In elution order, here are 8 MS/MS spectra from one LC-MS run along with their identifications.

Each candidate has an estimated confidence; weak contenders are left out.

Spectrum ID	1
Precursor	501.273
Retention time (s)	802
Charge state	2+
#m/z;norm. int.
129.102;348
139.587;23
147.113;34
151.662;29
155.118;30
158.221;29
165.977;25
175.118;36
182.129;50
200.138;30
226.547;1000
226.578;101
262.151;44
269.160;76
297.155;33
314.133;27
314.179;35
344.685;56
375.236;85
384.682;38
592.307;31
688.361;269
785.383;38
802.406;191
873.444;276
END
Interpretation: KANPTDISR
Match probability: 99%
Peak annotations:
y1 175.12
b2-H2O 182.13
b2 200.14
y2 262.15
b3-NH3 297.16
internal PTD 314.13
b3 314.18
y6^2 344.69
y3 375.24
y6 688.36
y7-NH3 785.38
y7 802.41
y8 873.44

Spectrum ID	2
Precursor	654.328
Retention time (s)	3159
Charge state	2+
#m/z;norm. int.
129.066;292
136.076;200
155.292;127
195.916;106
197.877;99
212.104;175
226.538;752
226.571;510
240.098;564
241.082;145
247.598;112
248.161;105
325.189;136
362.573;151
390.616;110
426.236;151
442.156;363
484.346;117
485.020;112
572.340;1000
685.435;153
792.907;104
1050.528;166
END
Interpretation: EQSDYIPNLTK
Match probability: 90%
Peak annotations:
immonium Y 136.08
internal PN 212.10
b2-H2O 240.10
b2-NH3 241.08
y2 248.16
internal IPN 325.19
internal PNLT 426.24
b4-H2O 442.16
y5 572.34
y6 685.44
y9 1050.53

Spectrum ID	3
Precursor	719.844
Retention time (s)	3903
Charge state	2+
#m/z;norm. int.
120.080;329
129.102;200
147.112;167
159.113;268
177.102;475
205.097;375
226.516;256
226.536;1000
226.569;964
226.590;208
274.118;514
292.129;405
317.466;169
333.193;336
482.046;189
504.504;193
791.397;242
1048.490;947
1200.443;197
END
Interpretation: GFSVGAEAGAQMWK
Match probability: 90%
Peak annotations:
immonium F 120.08
y1-H2O 129.10
y1 147.11
a2 177.10
b2 205.10
b3-H2O 274.12
b3 292.13
y2 333.19
y7 791.40
y10 1048.49

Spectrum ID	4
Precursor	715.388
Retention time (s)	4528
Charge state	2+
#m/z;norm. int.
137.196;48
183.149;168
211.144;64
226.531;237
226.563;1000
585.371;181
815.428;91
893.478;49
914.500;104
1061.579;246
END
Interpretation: ASPIFVDDPSLIR
Match probability: 90%
Peak annotations:
y5 585.37
y7 815.43
y8 914.50
y9 1061.58

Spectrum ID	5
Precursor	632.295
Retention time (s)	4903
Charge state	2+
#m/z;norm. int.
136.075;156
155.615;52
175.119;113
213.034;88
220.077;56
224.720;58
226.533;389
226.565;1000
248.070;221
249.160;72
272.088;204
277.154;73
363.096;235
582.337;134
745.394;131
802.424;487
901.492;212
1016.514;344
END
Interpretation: SC(cam)DVGYFLFR
Match probability: 99%
Peak annotations:
immonium Y 136.08
y1 175.12
a2 220.08
b2 248.07
b3 363.10
y4 582.34
y5 745.39
y6 802.42
y7 901.49
y8 1016.51

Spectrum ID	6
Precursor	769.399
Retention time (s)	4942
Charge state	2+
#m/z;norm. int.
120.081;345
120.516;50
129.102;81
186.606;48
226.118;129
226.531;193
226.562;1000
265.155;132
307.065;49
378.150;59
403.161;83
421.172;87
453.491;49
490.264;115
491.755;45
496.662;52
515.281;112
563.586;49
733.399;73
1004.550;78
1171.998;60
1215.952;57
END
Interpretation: FGTDLSALKDPQFV
Match probability: 90%
Peak annotations:
immonium F 120.08
y2 265.16
b4-H2O 403.16
b4 421.17
y4 490.26
y6 733.40
y9 1004.55

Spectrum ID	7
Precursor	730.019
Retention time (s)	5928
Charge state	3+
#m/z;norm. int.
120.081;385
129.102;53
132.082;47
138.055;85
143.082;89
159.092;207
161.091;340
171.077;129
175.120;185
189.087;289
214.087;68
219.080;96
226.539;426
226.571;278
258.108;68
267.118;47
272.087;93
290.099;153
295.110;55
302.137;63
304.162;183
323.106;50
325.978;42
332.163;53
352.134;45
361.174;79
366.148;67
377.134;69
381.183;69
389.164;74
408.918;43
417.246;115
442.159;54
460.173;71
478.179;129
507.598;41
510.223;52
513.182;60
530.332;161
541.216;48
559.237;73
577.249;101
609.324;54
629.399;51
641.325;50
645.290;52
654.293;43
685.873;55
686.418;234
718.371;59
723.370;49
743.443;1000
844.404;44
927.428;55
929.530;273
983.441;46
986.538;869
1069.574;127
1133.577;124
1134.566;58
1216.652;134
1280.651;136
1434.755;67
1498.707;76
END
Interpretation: TSSSDVIAMFMSWGGTLIER
Match probability: 90%
Peak annotations:
immonium F 120.08
immonium W 159.09
a2 161.09
b2-H2O 171.08
y1 175.12
b2 189.09
b3-H2O 258.11
internal SSD-H2O 272.09
internal SSD 290.10
internal SDV 302.14
y2 304.16
internal FMS 366.15
internal SSSD 377.13
y3 417.25
b5-H2O 460.17
b5 478.18
y4 530.33
b6-H2O 559.24
b6 577.25

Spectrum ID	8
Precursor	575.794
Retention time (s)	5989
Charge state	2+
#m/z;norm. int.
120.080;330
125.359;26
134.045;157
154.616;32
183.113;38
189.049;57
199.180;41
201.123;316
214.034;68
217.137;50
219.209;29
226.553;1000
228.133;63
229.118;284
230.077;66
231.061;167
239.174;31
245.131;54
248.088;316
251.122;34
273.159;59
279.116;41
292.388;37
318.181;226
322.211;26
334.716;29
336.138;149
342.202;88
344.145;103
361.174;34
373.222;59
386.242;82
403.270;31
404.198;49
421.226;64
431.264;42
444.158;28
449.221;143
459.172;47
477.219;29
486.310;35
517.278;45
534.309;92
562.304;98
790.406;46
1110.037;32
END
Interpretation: LGFMLLDLND
Match probability: 99%
Peak annotations:
immonium F 120.08
y1 134.05
y2-H2O 230.08
y2-NH3 231.06
y2 248.09
b3 318.18
internal GFM 336.14
internal LLD 342.20
y3-NH3 344.15
y3 361.17
a4 421.23
b4 449.22
y4-NH3 459.17
a5 534.31
b5 562.30

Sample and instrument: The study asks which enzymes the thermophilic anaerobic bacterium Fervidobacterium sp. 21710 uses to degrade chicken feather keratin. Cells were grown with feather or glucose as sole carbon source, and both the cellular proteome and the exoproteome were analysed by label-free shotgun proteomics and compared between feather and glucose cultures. Proteins extracted by bead-beating, short SDS-PAGE migration, single band excised, cysteines alkylated, trypsin digestion; peptides analysed on Orbitrap Exploris 480 in data-dependent mode; spectral counting. The sample: organism: Fervidobacterium sp; strain: DSM 21710; genome: CP126500. The protease here was trypsin. Spectra from Orbitrap Exploris 480.